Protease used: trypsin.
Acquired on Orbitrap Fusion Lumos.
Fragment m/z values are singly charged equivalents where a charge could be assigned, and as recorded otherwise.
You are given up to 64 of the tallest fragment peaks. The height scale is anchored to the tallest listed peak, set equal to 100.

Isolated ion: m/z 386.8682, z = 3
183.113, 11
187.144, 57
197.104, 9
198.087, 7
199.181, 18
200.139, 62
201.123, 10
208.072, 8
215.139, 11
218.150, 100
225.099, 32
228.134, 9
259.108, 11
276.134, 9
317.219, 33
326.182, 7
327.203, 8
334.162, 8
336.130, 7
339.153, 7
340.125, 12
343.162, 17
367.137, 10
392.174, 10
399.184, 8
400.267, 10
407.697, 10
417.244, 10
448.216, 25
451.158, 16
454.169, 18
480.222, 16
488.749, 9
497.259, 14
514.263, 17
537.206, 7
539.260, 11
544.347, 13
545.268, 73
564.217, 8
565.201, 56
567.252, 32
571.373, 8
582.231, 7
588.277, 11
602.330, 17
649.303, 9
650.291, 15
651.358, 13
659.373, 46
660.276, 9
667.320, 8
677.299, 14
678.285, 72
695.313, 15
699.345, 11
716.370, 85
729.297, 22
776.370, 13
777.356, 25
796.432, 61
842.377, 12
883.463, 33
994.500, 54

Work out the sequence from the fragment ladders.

The precursor ion (m/z 386.8682, charge 3+) has a neutral mass of 1157.583 Da.

y ladder (C-terminus first), start = water + proton (19.018):
y2 218.150: +199.132 = a gap consistent with A + K
y3 317.219: +99.069 = V
y5 544.347: +227.128 = a gap consistent with A + R, or L/I + N, or Q + V
y6 659.373: +115.026 = D
y7 796.432: +137.059 = H
y8 883.463: +87.031 = S
What is left from the last y ion to MH+: 275.13 = a gap consistent with F + Q, or K + M(+15.99)

b ladder, read from the N-terminal end, beginning with a proton (1.007):
b2 276.134: +275.127 = a gap consistent with F + Q, or K + M(+15.99)
b? 729.297: +453.163 = residues left unassigned
b? 842.377: +113.080 = L/I
From the final b ion to the full peptide (MH+, water subtracted): 298.20 = residues left unassigned

Between the cleavages of b 729.297 and y 544.347, by the precursor mass: 114.05 = N

Together the steps give <275.127>SHDNLV<199.132>, with each open stretch written as its mass. I and L are not distinguished.

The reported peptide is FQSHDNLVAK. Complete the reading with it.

Gap 275.127 -> FQ (275.127)
Gap 199.132 -> AK (199.132)
Total: 1157.583 Da calculated, 1157.583 Da from the precursor.

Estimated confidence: almost certain
Fragment matches: {"200.139": "y2-H2O", "201.123": "y2-NH3", "218.150": "y2", "259.108": "b2-NH3", "276.134": "b2", "317.219": "y3", "327.203": "int. NLV", "340.125": "int. SHD", "343.162": "int. DNL", "367.137": "int. HDN", "454.169": "int. SHDN", "480.222": "int. HDNL", "497.259": "y9-H2O++", "544.347": "y5", "659.373": "y6", "729.297": "b6", "796.432": "y7", "842.377": "b7", "883.463": "y8", "994.500": "y9-NH3"}